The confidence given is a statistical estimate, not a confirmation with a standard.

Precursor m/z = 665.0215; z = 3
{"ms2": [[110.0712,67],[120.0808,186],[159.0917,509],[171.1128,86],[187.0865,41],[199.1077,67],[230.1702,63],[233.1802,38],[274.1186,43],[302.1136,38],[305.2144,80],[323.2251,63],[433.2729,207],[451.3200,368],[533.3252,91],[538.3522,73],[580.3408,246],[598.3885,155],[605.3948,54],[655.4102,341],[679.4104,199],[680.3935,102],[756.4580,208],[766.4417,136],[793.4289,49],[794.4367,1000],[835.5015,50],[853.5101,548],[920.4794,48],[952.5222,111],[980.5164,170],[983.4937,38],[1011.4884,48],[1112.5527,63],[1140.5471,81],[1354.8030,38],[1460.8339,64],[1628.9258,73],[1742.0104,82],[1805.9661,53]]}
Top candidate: (+304.21)-QFVDWC(+57.02)PTGFK(+304.21) [99%]
Mods: a TMTpro tag on the N-terminus, carbamidomethylation on C6 and a TMTpro tag on K11 | Chemical formula: C81[13C]14H139N17[15N]4O23S | Calculated mass: 1992.0424 Da | Error: +0.1 ppm | Share of listed intensity explained: 82% | Neutral mass: 1992.043 Da | Specificity: one end was not made by the enzyme | Residues whose order the peaks leave open: none
Assignments: 120.0808 [imm F], 159.0917 [imm W], 171.1128 [internal-PT-CO], 199.1077 [internal-PT], 274.1186 [internal-DW-CO], 302.1136 [internal-DW], 305.2144 [intact tag], 433.2729 [b1], 451.3200 [y1], 580.3408 [b2], 598.3885 [y2], 655.4102 [y3], 679.4104 [b3], 756.4580 [y4], 766.4417 [a4], 794.4367 [b4], 835.5015 [y5-H2O], 853.5101 [y5], 952.5222 [a5], 980.5164 [b5], 1112.5527 [a6], 1140.5471 [b6]

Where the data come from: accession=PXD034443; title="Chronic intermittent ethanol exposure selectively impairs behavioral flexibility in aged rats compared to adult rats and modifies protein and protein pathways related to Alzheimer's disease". Material from Rattus norvegicus was analysed. Experimental condition: material: hippocampus; time: aged (70 weeks old at start); tmt mix: ethanol gavage and water gavage rats; fraction: 12. For digestion, trypsin was used. Instrument of acquisition: Q Exactive HF.